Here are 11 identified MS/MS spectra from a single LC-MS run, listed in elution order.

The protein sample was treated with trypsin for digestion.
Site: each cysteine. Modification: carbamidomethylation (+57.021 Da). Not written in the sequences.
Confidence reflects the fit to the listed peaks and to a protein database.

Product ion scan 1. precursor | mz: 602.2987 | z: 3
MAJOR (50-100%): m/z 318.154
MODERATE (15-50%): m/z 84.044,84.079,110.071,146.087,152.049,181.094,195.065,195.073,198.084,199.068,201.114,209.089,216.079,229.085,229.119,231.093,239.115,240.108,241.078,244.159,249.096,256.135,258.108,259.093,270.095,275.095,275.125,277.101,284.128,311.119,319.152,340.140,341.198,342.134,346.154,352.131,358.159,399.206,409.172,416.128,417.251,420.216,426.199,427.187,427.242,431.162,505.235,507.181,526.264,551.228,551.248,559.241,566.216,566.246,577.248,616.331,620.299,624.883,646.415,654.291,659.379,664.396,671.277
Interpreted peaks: 616.331 is y11++, 259.093 is b2, 358.159 is b3, 671.277 is b6, 241.078 is b2-H2O, 427.187 is b4-H2O, 84.044 is immonium E-H2O
Peptide call: EEVSEPGDANIFRVDK
Match confidence: fairly confident, 90%
Modifications: none
Elemental formula: C77H121N21O29
Source protein: Transcriptional regulatory protein ArsR (arsR, O24973)

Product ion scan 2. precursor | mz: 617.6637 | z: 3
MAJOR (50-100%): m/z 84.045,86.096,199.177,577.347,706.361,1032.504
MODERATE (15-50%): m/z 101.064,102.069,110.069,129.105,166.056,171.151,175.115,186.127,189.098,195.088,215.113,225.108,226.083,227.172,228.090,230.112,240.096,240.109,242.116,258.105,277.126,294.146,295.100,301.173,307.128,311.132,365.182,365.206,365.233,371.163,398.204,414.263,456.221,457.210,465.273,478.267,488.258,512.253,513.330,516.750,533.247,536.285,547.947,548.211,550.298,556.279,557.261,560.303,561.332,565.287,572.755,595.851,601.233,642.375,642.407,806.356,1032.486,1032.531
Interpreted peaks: 294.146 is y2, 365.182 is y3, 478.267 is y4, 577.347 is y5, 706.361 is y6, 227.172 is b2, 488.258 is b8++, 1032.504 is b9, 516.750 is b9++, 277.126 is y2-NH3, 560.303 is y5-NH3, 642.375 is y6-CH4SO, 199.177 is a2, 84.045 is immonium E-H2O, 86.096 is immonium L/I
Peptide call: IIDRFESNGLEVIAM[Oxidation]K
Match confidence: fairly confident, 90%
Modifications: oxidation on M15
Elemental formula: C81H135N21O26S
Source protein: Nucleoside diphosphate kinase (ndk, A0A3S3CJ94)

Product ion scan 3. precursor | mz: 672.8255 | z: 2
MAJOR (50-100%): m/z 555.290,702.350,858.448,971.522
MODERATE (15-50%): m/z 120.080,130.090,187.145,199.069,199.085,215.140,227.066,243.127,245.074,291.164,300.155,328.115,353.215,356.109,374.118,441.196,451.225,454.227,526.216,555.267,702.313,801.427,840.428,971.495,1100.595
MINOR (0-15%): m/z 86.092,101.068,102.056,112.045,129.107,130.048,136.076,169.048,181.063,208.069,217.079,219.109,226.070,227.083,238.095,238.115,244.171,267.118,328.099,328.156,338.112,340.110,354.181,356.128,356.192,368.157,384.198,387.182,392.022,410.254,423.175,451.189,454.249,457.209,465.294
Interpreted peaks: 291.164 is y3, 454.227 is y4, 555.267 is y5, 702.350 is y6, 801.427 is y7, 858.448 is y8, 971.522 is y9, 245.074 is b2, 374.118 is b3, 840.428 is y8-H2O, 227.066 is b2-H2O, 356.109 is b3-H2O, 526.216 is b5-H2O, 102.056 is a1, 217.079 is a2, 300.155 is int ELG, 120.080 is immonium F, 136.076 is immonium Y
Peptide call: EDELGVFTYGSK
Match confidence: confident, 99%
Modifications: none
Elemental formula: C60H89N13O22

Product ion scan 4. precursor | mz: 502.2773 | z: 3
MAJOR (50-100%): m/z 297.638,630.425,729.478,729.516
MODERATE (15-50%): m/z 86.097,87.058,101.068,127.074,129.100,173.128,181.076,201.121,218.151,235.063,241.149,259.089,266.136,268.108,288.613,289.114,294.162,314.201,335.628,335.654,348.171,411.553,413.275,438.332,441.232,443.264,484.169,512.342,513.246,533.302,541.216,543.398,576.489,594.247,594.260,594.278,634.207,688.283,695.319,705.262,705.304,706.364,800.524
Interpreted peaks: 218.151 is y2, 630.425 is y6, 729.478 is y7, 800.524 is y8, 201.121 is y2-NH3, 413.275 is y4-NH3, 86.097 is immonium L/I
Peptide call: M[Oxidation]SLDNQAVSILVAK
Match confidence: fairly confident, 90%
Modifications: oxidation on M1
Elemental formula: C64H113N17O22S

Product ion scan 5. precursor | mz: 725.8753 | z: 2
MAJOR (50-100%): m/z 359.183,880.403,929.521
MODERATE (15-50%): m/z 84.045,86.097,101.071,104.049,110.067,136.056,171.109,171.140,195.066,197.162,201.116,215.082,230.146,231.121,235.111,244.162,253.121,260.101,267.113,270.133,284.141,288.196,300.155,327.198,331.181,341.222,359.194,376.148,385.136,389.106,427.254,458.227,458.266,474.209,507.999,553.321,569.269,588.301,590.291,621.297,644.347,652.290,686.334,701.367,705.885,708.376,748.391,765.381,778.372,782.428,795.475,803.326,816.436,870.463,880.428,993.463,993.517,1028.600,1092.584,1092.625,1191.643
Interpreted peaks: 652.290 is y6, 765.381 is y7, 880.403 is y8, 1191.643 is y11, 260.101 is b3, 870.463 is b9, 230.146 is y2-CH4SO, 553.321 is b6-H2O, 101.071 is a2, 84.045 is immonium E-H2O, 86.097 is immonium L/I
Peptide call: GAMVVIDIAESAM[Oxidation]K
Match confidence: fairly confident, 90%
Modifications: oxidation on M13
Elemental formula: C61H107N15O21S2
Source protein: Flagellin A (flaA, P0A0S1)

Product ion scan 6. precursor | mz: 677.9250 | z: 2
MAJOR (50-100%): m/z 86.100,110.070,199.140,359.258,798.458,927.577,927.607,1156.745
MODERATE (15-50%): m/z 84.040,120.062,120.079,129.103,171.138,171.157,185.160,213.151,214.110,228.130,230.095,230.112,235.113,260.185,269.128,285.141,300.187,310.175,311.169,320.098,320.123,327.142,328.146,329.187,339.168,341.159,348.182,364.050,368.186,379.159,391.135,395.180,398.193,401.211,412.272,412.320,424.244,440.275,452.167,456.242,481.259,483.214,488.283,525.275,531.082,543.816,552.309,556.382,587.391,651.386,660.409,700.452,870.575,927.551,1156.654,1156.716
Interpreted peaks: 359.258 is y3, 700.452 is y6, 870.575 is y8, 927.577 is y9, 1156.716 is y11, 199.140 is b2, 300.187 is b3, 525.275 is b6-NH3
Peptide call: VVTQGGLIVEVLK
Match confidence: fairly confident, 90%
Modifications: none
Elemental formula: C62H111N15O18

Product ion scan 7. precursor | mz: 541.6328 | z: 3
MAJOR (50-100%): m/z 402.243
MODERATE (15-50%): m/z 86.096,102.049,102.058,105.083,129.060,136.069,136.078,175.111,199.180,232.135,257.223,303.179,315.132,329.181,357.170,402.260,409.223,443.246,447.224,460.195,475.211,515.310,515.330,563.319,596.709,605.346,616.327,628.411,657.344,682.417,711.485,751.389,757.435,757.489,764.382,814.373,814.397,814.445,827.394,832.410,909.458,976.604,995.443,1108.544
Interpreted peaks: 303.179 is y3, 402.243 is y4, 515.330 is y5, 628.411 is y6, 616.327 is b6, 1108.544 is b10, 329.181 is int SQL, 443.246 is int SEII, 86.096 is immonium L/I, 136.078 is immonium Y
Peptide call: SSSQLLYSEIIVAGR
Match confidence: fairly confident, 90%
Modifications: none
Elemental formula: C71H119N19O24
Source protein: Urease accessory protein UreH (ureH, Q09067)

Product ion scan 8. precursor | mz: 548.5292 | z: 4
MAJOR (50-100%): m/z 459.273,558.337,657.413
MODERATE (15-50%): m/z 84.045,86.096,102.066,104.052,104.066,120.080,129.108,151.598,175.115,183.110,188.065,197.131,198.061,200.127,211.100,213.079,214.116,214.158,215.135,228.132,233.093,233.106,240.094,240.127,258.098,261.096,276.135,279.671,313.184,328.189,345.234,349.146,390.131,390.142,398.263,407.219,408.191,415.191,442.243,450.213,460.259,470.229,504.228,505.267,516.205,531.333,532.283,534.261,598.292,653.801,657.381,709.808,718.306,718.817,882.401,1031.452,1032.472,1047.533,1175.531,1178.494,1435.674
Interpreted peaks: 459.273 is y4, 558.337 is y5, 279.671 is y5++, 657.413 is y6, 390.131 is b3, 1031.452 is b8, 1178.494 is b9, 653.801 is b10++, 718.306 is b11++, 442.243 is y4-NH3, 709.808 is b11-NH3++, 233.093 is a2, 328.189 is int EVV, 84.045 is immonium E-H2O, 86.096 is immonium L/I, 104.052 is immonium M, 120.080 is immonium F
Peptide call: MEEINREEFQEVVVNIGR
Match confidence: fairly confident, 90%
Modifications: none
Elemental formula: C93H151N27O32S
Source protein: Small ribosomal subunit protein uS5 (rpsE, P66572)

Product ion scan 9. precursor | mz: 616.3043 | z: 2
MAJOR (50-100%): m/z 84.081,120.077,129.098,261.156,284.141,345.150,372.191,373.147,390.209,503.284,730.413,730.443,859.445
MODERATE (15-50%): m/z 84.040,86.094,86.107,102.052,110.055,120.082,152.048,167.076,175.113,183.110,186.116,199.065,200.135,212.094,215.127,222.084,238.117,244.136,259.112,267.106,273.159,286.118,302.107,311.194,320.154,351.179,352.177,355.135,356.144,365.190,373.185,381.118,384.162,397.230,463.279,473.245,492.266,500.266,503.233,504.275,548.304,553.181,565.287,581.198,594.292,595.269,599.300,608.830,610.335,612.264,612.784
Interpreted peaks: 261.156 is y2, 503.284 is y4, 730.413 is y6, 859.445 is y7, 373.147 is b3, 372.191 is y3-H2O, 355.135 is b3-H2O, 345.150 is a3, 84.081 is immonium K-NH3, 86.094 is immonium L/I, 120.082 is immonium F
Peptide call: [Gln->pyro-Glu]-QNFENILENK
Match confidence: fairly confident, 90%
Modifications: cyclisation to pyroglutamate on the N-terminus
Elemental formula: C54H82N14O19

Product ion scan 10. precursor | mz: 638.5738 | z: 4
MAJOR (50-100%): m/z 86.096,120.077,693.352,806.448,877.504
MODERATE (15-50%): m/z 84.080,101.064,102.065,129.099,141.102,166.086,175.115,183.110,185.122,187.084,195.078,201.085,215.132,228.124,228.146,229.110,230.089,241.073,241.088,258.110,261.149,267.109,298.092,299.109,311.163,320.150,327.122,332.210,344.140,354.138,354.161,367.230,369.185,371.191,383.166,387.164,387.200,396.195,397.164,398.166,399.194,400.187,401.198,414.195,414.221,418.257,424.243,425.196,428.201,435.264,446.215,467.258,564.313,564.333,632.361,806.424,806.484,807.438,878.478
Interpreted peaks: 175.115 is y1, 435.264 is y3, 564.313 is y4, 693.352 is y5, 806.448 is y6, 201.085 is b2, 401.198 is b4, 86.096 is immonium L/I, 120.077 is immonium F
Peptide call: AELSSQQFQGEVQELAIEEFLR
Match confidence: fairly confident, 90%
Modifications: none
Elemental formula: C112H175N29O39

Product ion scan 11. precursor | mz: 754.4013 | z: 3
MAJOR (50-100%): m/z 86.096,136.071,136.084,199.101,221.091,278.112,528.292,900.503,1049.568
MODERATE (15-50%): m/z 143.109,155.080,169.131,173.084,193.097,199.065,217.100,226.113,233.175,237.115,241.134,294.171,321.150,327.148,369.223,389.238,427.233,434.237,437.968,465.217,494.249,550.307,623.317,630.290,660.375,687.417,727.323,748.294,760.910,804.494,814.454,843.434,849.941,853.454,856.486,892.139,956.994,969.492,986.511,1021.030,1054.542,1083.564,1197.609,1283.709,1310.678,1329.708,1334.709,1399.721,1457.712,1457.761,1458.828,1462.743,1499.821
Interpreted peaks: 1083.564 is y8, 1197.609 is y9, 1310.678 is y10, 1457.761 is y11, 849.941 is y14++, 956.994 is y16++, 1021.030 is y18++, 1049.568 is y19++, 221.091 is b2, 278.112 is b3, 853.454 is b16-H2O++, 193.097 is a2, 86.096 is immonium L/I
Peptide call: YGGAITAGLFLNEFIRDEFK
Match confidence: fairly confident, 90%
Modifications: none
Elemental formula: C106H157N25O30
Source protein: Cytosol aminopeptidase (pepA, O25294)